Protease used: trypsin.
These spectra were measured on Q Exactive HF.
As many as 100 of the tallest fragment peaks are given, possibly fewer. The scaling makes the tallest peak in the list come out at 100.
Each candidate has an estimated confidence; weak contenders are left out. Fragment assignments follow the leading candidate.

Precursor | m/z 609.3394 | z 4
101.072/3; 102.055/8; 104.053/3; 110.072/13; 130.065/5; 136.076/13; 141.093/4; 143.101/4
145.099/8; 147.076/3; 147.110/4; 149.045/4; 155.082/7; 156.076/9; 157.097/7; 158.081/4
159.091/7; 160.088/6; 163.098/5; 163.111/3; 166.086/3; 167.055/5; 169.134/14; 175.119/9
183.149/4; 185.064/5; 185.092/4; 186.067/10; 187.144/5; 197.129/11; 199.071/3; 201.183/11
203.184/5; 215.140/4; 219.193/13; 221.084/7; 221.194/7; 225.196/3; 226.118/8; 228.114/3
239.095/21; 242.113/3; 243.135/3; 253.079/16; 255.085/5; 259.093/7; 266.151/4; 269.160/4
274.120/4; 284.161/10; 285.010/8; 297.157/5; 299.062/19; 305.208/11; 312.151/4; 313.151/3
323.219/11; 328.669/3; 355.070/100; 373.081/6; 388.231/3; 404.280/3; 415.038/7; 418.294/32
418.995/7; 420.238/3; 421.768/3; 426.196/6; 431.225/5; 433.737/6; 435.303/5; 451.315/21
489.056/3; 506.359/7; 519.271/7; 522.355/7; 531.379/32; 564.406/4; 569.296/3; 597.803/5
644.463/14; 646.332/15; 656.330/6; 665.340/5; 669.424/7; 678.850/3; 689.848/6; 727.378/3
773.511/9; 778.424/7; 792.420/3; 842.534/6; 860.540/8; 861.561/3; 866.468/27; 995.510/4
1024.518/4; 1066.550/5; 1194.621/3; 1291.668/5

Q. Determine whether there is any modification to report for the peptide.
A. Yes, it is modified: an iTRAQ 8-plex tag on the N-terminus.

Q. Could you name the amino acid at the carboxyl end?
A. Arginine (R).

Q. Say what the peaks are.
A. 175.119 y1 +R; 388.231 y3 +VN; 519.271 y4 +M; 656.330 y5 +H; 328.669 y5^2; 866.468 y7 +PL; 433.737 y7^2; 995.510 y8 +E; 1066.550 y9 +A; 569.296 y10^2 +A; 597.803 y11^2 +G; 1291.668 y12 +P; 646.332 y12^2; 431.225 y12^3; 689.848 y13^2 +S; 418.294 b1 +(itraq8)-L; 531.379 b2 +I; 644.463 b3 +L; 773.511 b4 +E; 860.540 b5 +S; 842.534 b5-H2O; 226.118 internal PGA; 242.113 internal SPG; 266.151 internal SPV-H2O; 284.161 internal SPV; 297.157 internal PGAA; 313.151 internal SPGA; 426.196 internal PGAAE; 102.055 E immonium; 104.053 M immonium; 110.072 H immonium

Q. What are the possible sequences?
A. (itraq8)-LILESPVSPGAAEPLHMVNR [0.99]

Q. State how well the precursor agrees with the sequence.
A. Calculated m/z: 609.3412; error: -2.9 ppm.

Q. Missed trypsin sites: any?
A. Missed sites: 0.